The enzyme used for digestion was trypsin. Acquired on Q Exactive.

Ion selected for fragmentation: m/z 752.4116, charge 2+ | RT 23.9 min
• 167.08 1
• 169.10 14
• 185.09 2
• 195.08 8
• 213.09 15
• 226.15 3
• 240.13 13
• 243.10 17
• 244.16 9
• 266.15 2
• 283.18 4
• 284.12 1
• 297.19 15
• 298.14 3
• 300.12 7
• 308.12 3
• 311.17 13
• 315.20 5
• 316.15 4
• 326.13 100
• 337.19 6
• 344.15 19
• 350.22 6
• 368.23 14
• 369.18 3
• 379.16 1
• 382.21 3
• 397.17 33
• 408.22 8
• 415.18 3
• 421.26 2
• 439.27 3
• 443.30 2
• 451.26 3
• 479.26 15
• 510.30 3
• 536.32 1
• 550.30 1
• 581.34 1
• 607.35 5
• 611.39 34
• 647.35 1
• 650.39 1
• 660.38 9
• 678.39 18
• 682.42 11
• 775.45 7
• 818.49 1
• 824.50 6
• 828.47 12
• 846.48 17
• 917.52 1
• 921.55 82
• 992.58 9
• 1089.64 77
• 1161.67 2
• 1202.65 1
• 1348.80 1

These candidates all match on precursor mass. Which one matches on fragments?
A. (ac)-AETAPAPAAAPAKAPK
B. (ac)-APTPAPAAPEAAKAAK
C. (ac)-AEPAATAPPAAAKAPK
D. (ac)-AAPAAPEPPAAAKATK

Selected: A, (ac)-AETAPAPAAAPAKAPK.

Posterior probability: 99%
Assigned peaks:
  244.16 y2 +PK
  315.20 y3 +A
  443.30 y4 +K
  611.39 y6 +PA
  682.42 y7 +A
  824.50 y9 +AA
  921.55 y10 +P
  992.58 y11 +A
  1089.64 y12 +P
  243.10 b2 +(ac)-AE
  344.15 b3 +T
  415.18 b4 +A
  226.15 y2-H2O
  297.19 y3-H2O
  326.13 b3-H2O
  397.17 b4-H2O
  316.15 a3
  169.10 int. AP
  240.13 int. APA
  266.15 int. PAP
  311.17 int. APAA
  337.19 int. APAP
  368.23 int. APAK
  408.22 int. PAPAA
  479.26 int. PAPAAA